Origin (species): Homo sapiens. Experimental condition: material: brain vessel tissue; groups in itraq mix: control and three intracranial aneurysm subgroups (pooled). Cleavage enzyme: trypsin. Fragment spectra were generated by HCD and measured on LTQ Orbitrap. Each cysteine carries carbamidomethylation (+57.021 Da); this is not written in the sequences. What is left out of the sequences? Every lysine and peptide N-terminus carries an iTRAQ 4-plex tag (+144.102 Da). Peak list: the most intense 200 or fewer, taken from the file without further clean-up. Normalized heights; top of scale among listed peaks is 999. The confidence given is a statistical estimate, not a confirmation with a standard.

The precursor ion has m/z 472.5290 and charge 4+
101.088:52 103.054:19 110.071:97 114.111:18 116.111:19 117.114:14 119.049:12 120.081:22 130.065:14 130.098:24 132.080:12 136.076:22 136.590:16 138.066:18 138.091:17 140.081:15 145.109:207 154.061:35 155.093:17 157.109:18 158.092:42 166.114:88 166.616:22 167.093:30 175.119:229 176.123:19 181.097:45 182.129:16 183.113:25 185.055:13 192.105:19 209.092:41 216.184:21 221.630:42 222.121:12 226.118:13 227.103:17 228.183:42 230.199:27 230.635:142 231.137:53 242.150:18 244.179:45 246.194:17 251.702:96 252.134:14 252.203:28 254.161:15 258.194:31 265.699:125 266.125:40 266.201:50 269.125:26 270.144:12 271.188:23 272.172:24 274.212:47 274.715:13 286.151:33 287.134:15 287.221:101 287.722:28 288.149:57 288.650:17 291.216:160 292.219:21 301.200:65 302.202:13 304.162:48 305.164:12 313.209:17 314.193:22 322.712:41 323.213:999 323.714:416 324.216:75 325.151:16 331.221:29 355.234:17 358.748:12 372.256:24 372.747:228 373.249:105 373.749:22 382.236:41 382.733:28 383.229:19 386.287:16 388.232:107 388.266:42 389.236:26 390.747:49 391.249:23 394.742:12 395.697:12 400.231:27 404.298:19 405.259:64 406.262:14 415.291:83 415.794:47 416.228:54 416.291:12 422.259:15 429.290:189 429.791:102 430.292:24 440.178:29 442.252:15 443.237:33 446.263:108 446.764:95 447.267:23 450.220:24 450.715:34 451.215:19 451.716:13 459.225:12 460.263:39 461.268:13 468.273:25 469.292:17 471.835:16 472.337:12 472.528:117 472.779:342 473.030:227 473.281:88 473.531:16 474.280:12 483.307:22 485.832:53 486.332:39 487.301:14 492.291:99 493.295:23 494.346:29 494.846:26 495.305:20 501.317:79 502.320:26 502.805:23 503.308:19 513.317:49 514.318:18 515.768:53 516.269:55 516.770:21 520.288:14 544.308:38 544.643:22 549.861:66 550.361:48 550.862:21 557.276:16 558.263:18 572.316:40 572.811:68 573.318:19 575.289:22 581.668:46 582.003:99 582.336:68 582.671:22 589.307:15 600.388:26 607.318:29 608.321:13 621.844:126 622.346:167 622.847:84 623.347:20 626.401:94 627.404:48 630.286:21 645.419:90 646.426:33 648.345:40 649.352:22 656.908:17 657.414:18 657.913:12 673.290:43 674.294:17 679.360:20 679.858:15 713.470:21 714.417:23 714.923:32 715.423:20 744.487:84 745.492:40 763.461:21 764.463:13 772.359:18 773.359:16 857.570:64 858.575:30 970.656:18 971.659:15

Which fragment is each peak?
- 114.111: reporter ion
- 116.111: reporter ion
- 117.114: reporter ion
- 145.109: whole tag
- 157.109: y1-H2O
- 158.092: y1-NH3
- 166.114: y2^2
- 166.616: y2^2+i
- 175.119: y1
- 176.123: y1+i
- 221.630: y3-H2O^2
- 222.121: y3-NH3^2
- 230.199: a1
- 230.635: y3^2
- 231.137: y3^2+i
- 242.150: internal LQ
- 258.194: b1
- 265.699: b2^2
- 266.201: b2^2+i
- 286.151: internal ER
- 288.149: y4^2
- 288.650: y4^2+i
- 313.209: y2-H2O
- 314.193: y2-NH3
- 323.213: b3^2
- 323.714: b3^2+i
- 324.216: b3^2+2i
- 331.221: y2
- 355.234: internal LLQ
- 372.747: b4^2
- 373.249: b4^2+i
- 373.749: b4^2+2i
- 388.232: internal KD
- 389.236: internal KD+i
- 429.290: b5^2
- 429.791: b5^2+i
- 430.292: b5^2+2i
- 442.252: y3-H2O
- 443.237: y3-NH3
- 450.220: y7-H2O^2
- 450.715: y7-NH3^2
- 451.215: y7-NH3^2+i
- 451.716: y7-NH3^2+2i
- 459.225: y7^2
- 460.263: y3
- 461.268: y3+i
- 468.273: parent-NH3^4
- 472.528: parent^4
- 485.832: b6^2
- 486.332: b6^2+i
- 487.301: internal KDV
- 515.768: y8^2
- 516.269: y8^2+i
- 516.770: y8^2+2i
- 549.861: b7^2
- 550.361: b7^2+i
- 550.862: b7^2+2i
- 557.276: y4-H2O
- 558.263: y4-NH3
- 572.316: y9^2
- 575.289: y4
- 600.388: internal KDVL
- 621.844: y10^2
- 622.346: y10^2+i
- 622.847: y10^2+2i
- 623.347: y10^2+3i
- 645.419: b3
- 646.426: b3+i
- 656.908: b9^2
- 657.414: b9^2+i
- 657.913: b9^2+2i
- 673.290: y5-NH3
- 674.294: y5-NH3+i
- 679.360: y11^2
- 679.858: y11^2+i
- 714.417: b10^2
- 714.923: b10^2+i
- 715.423: b10^2+2i
- 744.487: b4
- 745.492: b4+i
- 772.359: y6-NH3
- 773.359: y6-NH3+i
- 857.570: b5
- 858.575: b5+i
- 970.656: b6
- 971.659: b6+i

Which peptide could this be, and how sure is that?
LKDVLLQVDDERR - 99%

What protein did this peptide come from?
Myosin-9 (MYH9, P35579), residues 1844 to 1856.

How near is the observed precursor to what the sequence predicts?
The error is +2.1 ppm, given a calculated m/z of 472.5280.

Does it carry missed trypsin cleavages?
The enzyme failed to cut after K2 and R12, giving a count of 2.

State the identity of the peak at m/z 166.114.
m/z 166.114 = y2^2; the last 2 residues (RR), charge 2+.